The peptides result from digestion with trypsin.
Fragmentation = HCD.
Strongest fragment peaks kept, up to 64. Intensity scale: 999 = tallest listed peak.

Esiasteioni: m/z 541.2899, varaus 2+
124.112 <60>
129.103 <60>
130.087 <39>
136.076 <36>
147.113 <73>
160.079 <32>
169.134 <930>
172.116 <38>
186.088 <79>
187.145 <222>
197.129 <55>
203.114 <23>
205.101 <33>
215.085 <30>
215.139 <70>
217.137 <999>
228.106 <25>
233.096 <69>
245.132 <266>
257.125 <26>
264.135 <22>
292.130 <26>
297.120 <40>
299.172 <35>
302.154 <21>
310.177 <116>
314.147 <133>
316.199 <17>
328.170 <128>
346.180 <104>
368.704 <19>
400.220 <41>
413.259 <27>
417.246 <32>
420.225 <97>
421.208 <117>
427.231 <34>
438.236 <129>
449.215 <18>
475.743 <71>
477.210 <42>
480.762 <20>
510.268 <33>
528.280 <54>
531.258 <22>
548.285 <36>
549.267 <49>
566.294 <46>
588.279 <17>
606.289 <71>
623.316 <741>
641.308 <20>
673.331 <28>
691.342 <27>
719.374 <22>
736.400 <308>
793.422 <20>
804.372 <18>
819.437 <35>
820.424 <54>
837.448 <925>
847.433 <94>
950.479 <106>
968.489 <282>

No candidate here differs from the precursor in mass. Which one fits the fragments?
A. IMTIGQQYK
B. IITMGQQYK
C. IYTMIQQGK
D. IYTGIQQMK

A, which is IMTIGQQYK. Matched b and y ions stand at 11 for A, 6 for B, 2 for C and 2 for D.

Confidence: high
Marked peaks:
| m/z | ion |
|---|---|
| 217.137 | a2 |
| 837.448 | y7 |
| 623.316 | y5 |
| 736.400 | y6 |
| 968.489 | y8 |
| 245.132 | b2 |
| 187.145 | internal-TI-CO |
| 314.147 | internal-GQQ |
| 438.236 | y3 |
| 328.170 | b3-H2O |
| 421.208 | y3-NH3 |
| 310.177 | y2 |
| 950.479 | y8-H2O |
| 346.180 | b3 |
| 420.225 | y3-H2O |
| 186.088 | internal-GQ |
| 147.113 | y1 |
| 475.743 | y8-H2O++ |
| 606.289 | y5-NH3 |
| 215.139 | internal-TI |
| 233.096 | internal-MT |
| 129.103 | y1-H2O |
| 197.129 | internal-TI-H2O |
| 820.424 | y7-NH3 |
| 549.267 | y4-NH3 |
| 566.294 | y4 |
| 477.210 | internal-GQQY |
| 400.220 | internal-TIGQ |
| 130.087 | y1-NH3 |
| 136.076 | imm(Y) |
| 548.285 | y4-H2O |
| 299.172 | internal-IGQ |
| 819.437 | y7-H2O |
| 427.231 | internal-IGQQ |
| 205.101 | internal-MT-CO |
| 215.085 | internal-MT-H2O |
| 257.125 | internal-QQ |
| 292.130 | internal-QY |
| 264.135 | internal-QY-CO |
| 719.374 | y6-NH3 |
| 368.704 | y6++ |